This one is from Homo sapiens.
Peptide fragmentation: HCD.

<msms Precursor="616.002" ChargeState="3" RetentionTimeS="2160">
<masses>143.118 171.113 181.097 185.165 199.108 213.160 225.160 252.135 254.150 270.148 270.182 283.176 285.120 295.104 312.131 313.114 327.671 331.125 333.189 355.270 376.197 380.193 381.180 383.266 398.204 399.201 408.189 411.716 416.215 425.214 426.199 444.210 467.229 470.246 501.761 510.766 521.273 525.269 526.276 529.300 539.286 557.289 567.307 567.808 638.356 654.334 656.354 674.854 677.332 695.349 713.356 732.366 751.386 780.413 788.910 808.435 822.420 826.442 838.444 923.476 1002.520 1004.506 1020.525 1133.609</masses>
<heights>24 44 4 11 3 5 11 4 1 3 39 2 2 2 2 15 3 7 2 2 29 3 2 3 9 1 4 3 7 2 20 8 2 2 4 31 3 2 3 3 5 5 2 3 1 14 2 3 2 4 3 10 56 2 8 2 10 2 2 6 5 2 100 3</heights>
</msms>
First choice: AVVLN(deam)GGTIPTAPPSHTGR
P(correct): 99%
Other candidates: none found
Theoretical neutral mass: 1844.9745 Da
Share of listed intensity explained: 77%
Protein: G-protein coupled receptor family C group 5 member B (GPRC5B, Q9NZH0)
Species: Homo sapiens
Observed mass: 1844.984 Da
Order not fixed by the main ion series: A1-V2, G6-T8, P14-S15, T17-R19
Ion assignments: 143.118: a2, 171.113: b2, 181.097: PT-H2O internal, 185.165: VL-CO internal, 199.108: PT internal, 213.160: VL internal, 252.135: PTA-H2O internal, 270.148: PTA internal, 270.182: b3, 327.671: y6++, 331.125: N(deam)GGT internal, 333.189: y3, 355.270: a4, 376.197: y7++, 383.266: b4, 411.716: y8++, 470.246: y4, 501.761: y10-H2O++, 510.766: y10++, 526.276: y16+++, 567.307: y11++, 567.808: y11++ iso1, 654.334: y6, 674.854: y14++, 732.366: y15++, 751.386: y7, 788.910: y16++, 822.420: y8, 838.444: y17++, 923.476: y9, 1002.520: y10-H2O, 1020.525: y10, 1133.609: y11